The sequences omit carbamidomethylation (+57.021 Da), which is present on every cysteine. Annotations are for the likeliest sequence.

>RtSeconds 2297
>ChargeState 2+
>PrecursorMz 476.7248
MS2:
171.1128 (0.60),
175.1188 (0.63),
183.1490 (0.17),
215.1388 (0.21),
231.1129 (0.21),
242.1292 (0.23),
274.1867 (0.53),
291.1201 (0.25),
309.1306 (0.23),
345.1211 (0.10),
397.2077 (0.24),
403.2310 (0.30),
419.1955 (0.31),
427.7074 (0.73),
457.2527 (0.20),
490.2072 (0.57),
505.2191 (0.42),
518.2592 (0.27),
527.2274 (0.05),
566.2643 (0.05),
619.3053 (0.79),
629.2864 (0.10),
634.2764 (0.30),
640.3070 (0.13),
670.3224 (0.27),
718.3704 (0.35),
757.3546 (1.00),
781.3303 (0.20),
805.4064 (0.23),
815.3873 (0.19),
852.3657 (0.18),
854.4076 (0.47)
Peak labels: 175.1188 y1 | 274.1867 y2 | 403.2310 y3 | 518.2592 y4 | 619.3053 y5 | 718.3704 y6 | 805.4064 y7
Putative peptide: M[Oxidation]SVTDEVR
Posterior probability: 99%
Next best: none
Calculated mass: 951.4331 Da
Error: +2.0 ppm
Explained intensity: 30%
Protein match: Apolipoprotein B-100 (LOC106571178, A0A1S3M854)
Neutral mass: 951.435 Da
Order taken from the database: none

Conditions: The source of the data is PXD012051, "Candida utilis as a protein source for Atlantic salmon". The sample material stems from Salmo salar. Sample details: material: blood plasma. The digestion used trypsin. Spectra from Q Exactive.